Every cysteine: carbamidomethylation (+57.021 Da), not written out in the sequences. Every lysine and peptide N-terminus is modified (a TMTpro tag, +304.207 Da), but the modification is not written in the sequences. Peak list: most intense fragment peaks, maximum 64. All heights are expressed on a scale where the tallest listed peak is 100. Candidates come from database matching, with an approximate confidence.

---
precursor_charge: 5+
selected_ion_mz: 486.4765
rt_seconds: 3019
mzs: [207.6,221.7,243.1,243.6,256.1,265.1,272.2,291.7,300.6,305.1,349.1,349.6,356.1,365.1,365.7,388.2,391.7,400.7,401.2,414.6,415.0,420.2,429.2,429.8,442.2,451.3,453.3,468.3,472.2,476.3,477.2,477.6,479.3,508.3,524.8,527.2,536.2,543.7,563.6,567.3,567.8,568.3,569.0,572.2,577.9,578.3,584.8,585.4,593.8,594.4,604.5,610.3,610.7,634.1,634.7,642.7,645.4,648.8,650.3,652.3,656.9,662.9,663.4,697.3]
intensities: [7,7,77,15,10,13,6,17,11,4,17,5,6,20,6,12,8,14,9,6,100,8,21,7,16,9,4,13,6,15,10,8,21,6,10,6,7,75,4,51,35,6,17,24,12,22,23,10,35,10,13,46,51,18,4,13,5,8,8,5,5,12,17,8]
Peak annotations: 272.2 y2 +PR | 243.1 y4++ +GR | 697.3 y6 +PD | 415.0 y8+++ +LK | 543.7 y12+++ | 567.3 y13+++ +A | 442.2 b1 +H | 429.2 b6++ | 593.8 b9++ +LTD | 650.3 b10++ +L | 468.3 y4-NH3 | 300.6 b3++ or y5++ | 610.3 y14+++ or b12+++
ID: HSAEAGLTDLKPDGRPR
Assignment confidence: 0.99
Close rivals: none close
Mods: only the fixed ones; Molecular formula: C92[13C]14H176N28[15N]4O32; Calculated monoisotopic mass: 2427.3480 Da; Precursor mass error: -0.8 ppm; Explained intensity: 43%; Cleavages seen: 9 of 16; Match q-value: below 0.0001; Protein: Regulator of the mannose operon, ManO (KY5_3191c, A0A291Q942); Protein's organism: Streptomyces formicae

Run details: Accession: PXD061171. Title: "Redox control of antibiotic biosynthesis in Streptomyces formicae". Sample source (organism): Streptomyces formicae. Recorded for this sample: material: whole-cell biomass; medium: SFM agar; time: 5 days growth. Digest: trypsin. Fragment spectra were generated by CID and measured on Orbitrap Eclipse. Fragment tolerance: 0.5 m/z.